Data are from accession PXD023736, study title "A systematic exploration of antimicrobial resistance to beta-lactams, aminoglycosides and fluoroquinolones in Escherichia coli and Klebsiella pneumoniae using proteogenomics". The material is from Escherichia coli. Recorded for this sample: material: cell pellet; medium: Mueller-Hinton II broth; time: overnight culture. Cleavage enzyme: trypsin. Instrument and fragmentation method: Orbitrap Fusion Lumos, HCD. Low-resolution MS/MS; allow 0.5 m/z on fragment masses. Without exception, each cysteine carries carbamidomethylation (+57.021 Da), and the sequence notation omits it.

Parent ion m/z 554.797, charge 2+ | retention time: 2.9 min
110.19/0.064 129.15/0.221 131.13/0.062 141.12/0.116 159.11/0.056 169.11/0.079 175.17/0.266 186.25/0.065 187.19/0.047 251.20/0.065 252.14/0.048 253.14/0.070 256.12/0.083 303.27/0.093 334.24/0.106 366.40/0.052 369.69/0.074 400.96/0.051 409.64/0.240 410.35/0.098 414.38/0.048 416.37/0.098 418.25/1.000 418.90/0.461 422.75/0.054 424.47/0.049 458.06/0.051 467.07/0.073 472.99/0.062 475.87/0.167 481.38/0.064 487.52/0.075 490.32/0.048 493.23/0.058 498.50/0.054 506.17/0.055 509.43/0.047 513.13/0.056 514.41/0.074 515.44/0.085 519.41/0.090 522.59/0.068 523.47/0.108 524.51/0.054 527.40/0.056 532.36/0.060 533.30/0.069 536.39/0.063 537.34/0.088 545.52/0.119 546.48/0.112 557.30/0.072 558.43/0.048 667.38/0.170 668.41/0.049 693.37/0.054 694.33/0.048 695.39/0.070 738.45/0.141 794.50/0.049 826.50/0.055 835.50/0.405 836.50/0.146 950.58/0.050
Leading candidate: ASDPANHLKR 0.99
PTMs: none; Molecular formula: C46H77N17O15; Calculated monoisotopic mass: 1107.5785 Da; Matched intensity: 48%; Bond coverage: 8 of 9; Protein match: Glutathione-binding protein GsiB (gsiB, Q8X6V9); Measured neutral mass: 1107.579 Da; Order taken from the database: N6-H7
Fragment ions: y1 175.17; y2 303.27; y3 416.37; y5 667.38; y5++ 334.24; y6 738.45; y7 835.50; y7++ 418.25; y8 950.58; y8++ 475.87; y9++ 519.41; b2 159.11; b7 693.37; y4-NH3 536.39; b2-H2O 141.12; b3-H2O 256.12; a2 131.13; imm H 110.19; y5 iso1 668.41; y7 iso1 836.50